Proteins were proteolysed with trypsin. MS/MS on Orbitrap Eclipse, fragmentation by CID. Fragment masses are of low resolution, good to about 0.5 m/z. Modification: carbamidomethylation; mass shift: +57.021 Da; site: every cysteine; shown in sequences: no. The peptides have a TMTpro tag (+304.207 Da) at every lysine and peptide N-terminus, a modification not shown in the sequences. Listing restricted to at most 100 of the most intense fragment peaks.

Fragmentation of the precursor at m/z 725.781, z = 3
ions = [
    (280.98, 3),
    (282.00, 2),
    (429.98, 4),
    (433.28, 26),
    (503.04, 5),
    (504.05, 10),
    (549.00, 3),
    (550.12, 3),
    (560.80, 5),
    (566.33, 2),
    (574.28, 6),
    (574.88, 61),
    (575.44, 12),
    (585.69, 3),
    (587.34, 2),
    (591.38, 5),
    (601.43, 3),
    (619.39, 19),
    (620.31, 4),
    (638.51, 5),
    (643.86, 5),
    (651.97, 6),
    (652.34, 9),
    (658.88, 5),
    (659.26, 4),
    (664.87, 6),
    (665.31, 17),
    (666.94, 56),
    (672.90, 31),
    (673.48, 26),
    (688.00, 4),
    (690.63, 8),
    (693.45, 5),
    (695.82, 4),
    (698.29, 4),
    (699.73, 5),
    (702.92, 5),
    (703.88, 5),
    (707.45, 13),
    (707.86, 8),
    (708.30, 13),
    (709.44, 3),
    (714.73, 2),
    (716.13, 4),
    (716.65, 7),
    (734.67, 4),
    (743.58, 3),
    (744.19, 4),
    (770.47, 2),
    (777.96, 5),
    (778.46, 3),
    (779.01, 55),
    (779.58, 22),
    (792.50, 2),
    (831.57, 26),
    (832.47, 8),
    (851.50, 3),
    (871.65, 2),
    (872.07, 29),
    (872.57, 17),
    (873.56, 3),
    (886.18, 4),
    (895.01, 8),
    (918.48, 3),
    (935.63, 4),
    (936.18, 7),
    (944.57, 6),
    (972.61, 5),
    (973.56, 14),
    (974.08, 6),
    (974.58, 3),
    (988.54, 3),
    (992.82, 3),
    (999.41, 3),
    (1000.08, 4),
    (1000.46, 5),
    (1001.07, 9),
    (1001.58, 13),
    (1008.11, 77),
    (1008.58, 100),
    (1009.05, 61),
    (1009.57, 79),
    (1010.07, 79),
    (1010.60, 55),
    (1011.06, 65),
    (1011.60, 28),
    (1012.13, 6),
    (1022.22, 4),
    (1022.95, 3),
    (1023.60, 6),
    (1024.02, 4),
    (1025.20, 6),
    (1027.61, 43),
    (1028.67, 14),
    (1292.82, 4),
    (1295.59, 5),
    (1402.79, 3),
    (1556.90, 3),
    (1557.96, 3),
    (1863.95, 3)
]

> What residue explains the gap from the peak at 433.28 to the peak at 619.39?
That is a gap of 186.11, so it matches tryptophan (W) (residue mass 186.08).

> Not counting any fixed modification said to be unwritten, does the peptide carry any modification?
No modification to report.

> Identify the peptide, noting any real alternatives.
QWPKPVPLFSVLR
Reliability: almost certain

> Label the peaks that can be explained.
| m/z | ion |
|---|---|
| 734.67 | y(6) |
| 831.57 | y(7) |
| 1027.61 | y(9) |
| 1556.90 | y(11) |
| 779.01 | y(11) 2+ |
| 872.07 | y(12) 2+ |
| 433.28 | b(1) |
| 619.39 | b(2) |
| 574.88 | b(4) 2+ |
| 672.90 | b(6) 2+ |
| 777.96 | b(8) 2+ |
| 851.50 | b(9) 2+ |
| 895.01 | b(10) 2+ |
| 944.57 | b(11) 2+ |
| 1001.58 | b(12) 2+ |
| 601.43 | b(2)-H2O |
| 591.38 | a(2) |
| 620.31 | b(2) M+1 |
| 832.47 | y(7) M+1 |
| 1028.67 | y(9) M+1 |
| 1557.96 | y(11) M+1 |